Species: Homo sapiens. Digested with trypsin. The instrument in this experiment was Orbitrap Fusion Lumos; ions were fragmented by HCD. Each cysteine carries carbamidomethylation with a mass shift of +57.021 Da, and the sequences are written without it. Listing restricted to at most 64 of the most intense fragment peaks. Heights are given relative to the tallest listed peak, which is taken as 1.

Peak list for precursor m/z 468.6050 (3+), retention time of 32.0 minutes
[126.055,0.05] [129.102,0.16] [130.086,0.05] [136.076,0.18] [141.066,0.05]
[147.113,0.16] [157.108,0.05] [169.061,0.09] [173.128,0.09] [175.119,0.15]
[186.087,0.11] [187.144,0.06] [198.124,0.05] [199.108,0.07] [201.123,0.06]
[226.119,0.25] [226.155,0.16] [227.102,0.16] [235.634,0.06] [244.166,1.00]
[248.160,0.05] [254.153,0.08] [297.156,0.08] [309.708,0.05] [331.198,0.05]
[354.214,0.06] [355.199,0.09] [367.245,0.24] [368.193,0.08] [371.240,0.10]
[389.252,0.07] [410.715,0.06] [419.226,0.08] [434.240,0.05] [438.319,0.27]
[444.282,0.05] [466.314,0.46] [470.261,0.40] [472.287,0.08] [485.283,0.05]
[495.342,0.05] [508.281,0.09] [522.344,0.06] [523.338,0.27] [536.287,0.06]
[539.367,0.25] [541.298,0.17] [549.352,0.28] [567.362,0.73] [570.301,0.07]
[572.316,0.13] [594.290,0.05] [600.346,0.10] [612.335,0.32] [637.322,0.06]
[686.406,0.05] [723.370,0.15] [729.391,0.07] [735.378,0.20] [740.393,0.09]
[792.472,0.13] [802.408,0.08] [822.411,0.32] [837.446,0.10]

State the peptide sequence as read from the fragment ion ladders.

The precursor sits at m/z 468.6050 with charge 3+, so the neutral mass is 1402.793 Da.

The y-ion series, read from the C-terminus, with a start of 19.018 (water plus a proton):
y1 147.113: +128.095 = K
y2 244.166: +97.053 = P
y4 470.261: +226.095 = perhaps E + P (order unknown)
y5 541.298: +71.037 = A
y6 612.335: +71.037 = A
y7 740.393: +128.058 = Q
y8 837.446: +97.053 = P
Last y ion to whole peptide (MH+): 566.35 = an unassigned stretch

b ions in order from the N-terminus, measured from a proton (1.007):
b(n) 367.245: +366.238 = an unassigned stretch
b(n) 466.314: +99.069 = V
b(n) 567.362: +101.048 = T
b(n) 792.472: +225.110 = perhaps P + Q (order unknown)

The steps fix (366.238 Da)VTPQAA(226.095 Da)PK, where a mass stands for residues that they leave open.

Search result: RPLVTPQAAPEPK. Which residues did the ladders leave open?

366.238: RPL, 366.238 by calculation
226.095: PE, 226.095 by calculation
The peptide's calculated mass is 1402.793 Da.

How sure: firm, 99%
Peaks accounted for:
- y_1, 147.113
- y_2, 244.166
- y_4, 470.261
- y_4^2, 235.634
- y_5, 541.298
- y_6, 612.335
- y_7, 740.393
- y_8, 837.446
- y_8^2, 419.226
- b_3, 367.245
- b_4, 466.314
- b_5, 567.362
- b_7, 792.472
- y_1-H2O, 129.102
- y_1-NH3, 130.086
- y_2-H2O, 226.155
- y_3-H2O, 355.199
- y_7-NH3, 723.370
- y_8-NH3^2, 410.715
- b_3-H2O^2, 175.119
- b_5-H2O, 549.352
- b_11-NH3^2, 572.316
- a_4, 438.319
- a_5, 539.367
- int(VT-CO), 173.128
- int(PQ-CO), 198.124
- int(TP), 199.108
- int(VT), 201.123
- int(PQ), 226.119
- int(PE), 227.102
- int(PQA), 297.156
- int(PQAA), 368.193
- int(PQAAPE), 594.290